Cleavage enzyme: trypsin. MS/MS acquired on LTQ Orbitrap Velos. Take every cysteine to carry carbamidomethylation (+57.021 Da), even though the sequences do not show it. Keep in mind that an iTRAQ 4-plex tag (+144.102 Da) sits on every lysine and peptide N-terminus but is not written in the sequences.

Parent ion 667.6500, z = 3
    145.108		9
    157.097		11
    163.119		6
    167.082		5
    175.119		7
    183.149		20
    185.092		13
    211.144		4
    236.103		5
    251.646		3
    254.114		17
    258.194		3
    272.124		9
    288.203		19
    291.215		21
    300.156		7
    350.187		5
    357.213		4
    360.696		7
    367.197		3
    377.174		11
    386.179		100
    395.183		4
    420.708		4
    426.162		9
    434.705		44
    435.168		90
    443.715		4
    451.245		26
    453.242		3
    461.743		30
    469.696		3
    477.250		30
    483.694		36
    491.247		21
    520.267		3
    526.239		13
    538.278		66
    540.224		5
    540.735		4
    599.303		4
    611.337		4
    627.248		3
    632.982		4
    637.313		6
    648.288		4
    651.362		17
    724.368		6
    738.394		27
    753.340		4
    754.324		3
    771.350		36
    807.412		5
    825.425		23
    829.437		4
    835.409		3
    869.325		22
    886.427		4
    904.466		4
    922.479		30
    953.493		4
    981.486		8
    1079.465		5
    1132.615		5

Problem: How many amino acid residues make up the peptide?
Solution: Residues: 15.

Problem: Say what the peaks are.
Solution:
291.215,y1 +K
451.245,y2 +C
538.278,y3 +S
651.362,y4 +L
738.394,y5 +S
825.425,y6 +S
922.479,y7 +P
461.743,y7^2+
1132.615,y9 +PL
869.325,b6
435.168,b6^2+
483.694,b7^2+ +P
1079.465,b8 +L
520.267,y3-18
360.696,y5-18^2+
807.412,y6-18
904.466,y7-18
599.303,b4-98
300.156,b4-98^2+
771.350,b6-98
386.179,b6-98^2+
434.705,b7-98^2+
981.486,b8-98
491.247,b8-98^2+
157.097,PS-28 internal
167.082,PS-18 internal
183.149,PL-28 internal
185.092,PS internal
211.144,PL internal
254.114,PSS-18 internal
272.124,PSS internal
145.108,intact tag

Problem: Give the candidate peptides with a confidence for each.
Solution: NS[Phospho]RDGDPLPSSLSCK
Est. probability: 0.99
Runners-up: none

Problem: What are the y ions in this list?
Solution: y1, y2, y3, y4, y5, y6, y7 and y9.

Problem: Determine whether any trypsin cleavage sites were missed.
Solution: 1, C-terminal to R3.

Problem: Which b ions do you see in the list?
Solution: b6, b7 and b8.